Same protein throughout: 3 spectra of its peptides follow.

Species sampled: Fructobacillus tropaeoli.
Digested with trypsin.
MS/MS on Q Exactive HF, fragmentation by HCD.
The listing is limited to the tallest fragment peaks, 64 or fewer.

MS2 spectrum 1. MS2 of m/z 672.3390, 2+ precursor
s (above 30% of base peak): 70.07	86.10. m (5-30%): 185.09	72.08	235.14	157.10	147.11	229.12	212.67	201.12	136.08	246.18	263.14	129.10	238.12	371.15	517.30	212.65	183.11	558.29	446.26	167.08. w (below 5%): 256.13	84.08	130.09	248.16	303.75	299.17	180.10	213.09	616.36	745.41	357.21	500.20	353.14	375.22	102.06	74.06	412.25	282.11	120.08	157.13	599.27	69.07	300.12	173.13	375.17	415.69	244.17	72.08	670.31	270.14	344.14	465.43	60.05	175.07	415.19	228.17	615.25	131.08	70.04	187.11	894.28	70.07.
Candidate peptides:
  IDPSADEVAAEVK 99%
Ions assigned:
imm. P 70.07
imm. L/I 86.10
internal-PS 185.09
imm. V 72.08
internal-PS-CO 157.10
y1 147.11
b2 229.12
a2 201.12
y2 246.18
y1-H2O 129.10
internal-PSA-H2O 238.12
internal-DPSA 371.15
y5 517.30
y11++ 558.29
y4 446.26
internal-PS-H2O 167.08
internal-PSA 256.13
imm. K-NH3 84.08
y1-NH3 130.09
internal-DP 213.09
y6 616.36
y7 745.41
y3-H2O 357.21
internal-PSADE 500.20
y3 375.22
imm. E 102.06
internal-DPS-H2O 282.11
b6 599.27
internal-DPS 300.12
internal-DEV 344.14
imm. S 60.05
y2-H2O 228.17

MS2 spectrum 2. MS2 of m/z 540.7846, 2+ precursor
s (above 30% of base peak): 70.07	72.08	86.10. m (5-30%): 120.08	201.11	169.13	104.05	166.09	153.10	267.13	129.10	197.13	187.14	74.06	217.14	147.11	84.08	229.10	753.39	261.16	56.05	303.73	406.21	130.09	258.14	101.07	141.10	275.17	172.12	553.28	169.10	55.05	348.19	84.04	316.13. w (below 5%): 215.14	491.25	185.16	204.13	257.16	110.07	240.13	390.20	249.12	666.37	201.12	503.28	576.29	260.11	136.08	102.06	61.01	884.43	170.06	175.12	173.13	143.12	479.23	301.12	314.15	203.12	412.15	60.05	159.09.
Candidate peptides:
  VPMSLFMQK 99%
Ions assigned:
imm. P 70.07
imm. V 72.08
imm. L/I 86.10
imm. F 120.08
internal-PM-CO 201.11
a2 169.13
imm. M 104.05
y1-H2O 129.10
b2 197.13
y1 147.11
imm. K-NH3 84.08
internal-PM 229.10
y6 753.39
y3 406.21
y1-NH3 130.09
y2-NH3 258.14
imm. Q 101.07
y2 275.17
y4 553.28
internal-SLF 348.19
imm. Q-NH3 84.04
internal-PMS 316.13
y8++ 491.25
y2-H2O 257.16
y5 666.37
internal-SL 201.12
internal-PMSLF 576.29
internal-MQ 260.11
y7 884.43
internal-SL-CO 173.13
internal-MSLF 479.23
imm. S 60.05

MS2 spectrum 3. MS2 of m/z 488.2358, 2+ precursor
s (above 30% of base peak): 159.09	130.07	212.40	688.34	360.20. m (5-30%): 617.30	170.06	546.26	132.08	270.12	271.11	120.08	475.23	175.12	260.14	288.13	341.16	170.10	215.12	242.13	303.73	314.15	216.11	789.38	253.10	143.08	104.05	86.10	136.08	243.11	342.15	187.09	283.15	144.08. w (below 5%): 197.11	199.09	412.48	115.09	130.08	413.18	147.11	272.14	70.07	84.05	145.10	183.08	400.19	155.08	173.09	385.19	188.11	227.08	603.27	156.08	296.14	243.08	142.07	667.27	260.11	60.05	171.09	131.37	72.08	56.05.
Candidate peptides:
  WTAAADANR 99%
Ions assigned:
imm. W 159.09
y7 688.34
y3 360.20
y6 617.30
y5 546.26
b2-H2O 270.12
y4 475.23
y1 175.12
a2 260.14
b2 288.13
b3-H2O 341.16
y8 789.38
internal-AA 143.08
internal-AA-CO 115.09
y2-NH3 272.14
internal-TA-CO 145.10
internal-TA-H2O 155.08
internal-TA 173.09

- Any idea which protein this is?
  Trigger factor (tig, A0A3F3GZ32).

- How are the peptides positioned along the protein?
  WTAAADANR (4-12), VPMSLFMQK (49-57), IDPSADEVAAEVK (376-388).

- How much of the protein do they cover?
  31 of its 430 residues (7%).